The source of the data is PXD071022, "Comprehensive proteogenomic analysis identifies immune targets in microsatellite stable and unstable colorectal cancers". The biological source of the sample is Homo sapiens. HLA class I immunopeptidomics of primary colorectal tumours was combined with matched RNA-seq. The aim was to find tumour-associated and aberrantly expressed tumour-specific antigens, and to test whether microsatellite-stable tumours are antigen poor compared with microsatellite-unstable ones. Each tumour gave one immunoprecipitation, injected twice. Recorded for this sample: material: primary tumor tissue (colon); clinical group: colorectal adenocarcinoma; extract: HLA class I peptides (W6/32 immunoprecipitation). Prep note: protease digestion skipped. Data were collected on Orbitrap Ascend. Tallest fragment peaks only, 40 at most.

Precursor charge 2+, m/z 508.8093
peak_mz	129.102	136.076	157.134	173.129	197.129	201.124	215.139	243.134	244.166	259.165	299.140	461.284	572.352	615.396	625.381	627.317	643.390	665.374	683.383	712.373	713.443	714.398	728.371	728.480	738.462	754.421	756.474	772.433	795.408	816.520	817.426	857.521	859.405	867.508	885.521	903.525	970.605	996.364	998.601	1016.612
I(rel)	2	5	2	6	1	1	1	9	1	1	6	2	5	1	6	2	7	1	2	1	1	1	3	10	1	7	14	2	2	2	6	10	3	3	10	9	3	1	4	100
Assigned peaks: {"243.13": "y2-H2O", "572.35": "b5", "615.40": "a6", "625.38": "b6-H2O", "643.39": "b6", "728.48": "a7", "738.46": "b7-H2O", "756.47": "b7", "857.52": "a8", "867.51": "b8-H2O", "885.52": "b8", "1016.61": "parent"}
Proposed peptide: RVTSKALEL - 99%
Elemental formula: C44H81N13O14 | Theoretical neutral mass: 1015.6026 Da | Matched intensity: 68% | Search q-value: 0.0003 | Taxon: Homo sapiens | Observed mass: 1015.604 Da | Residues the ladder does not order: R1-K5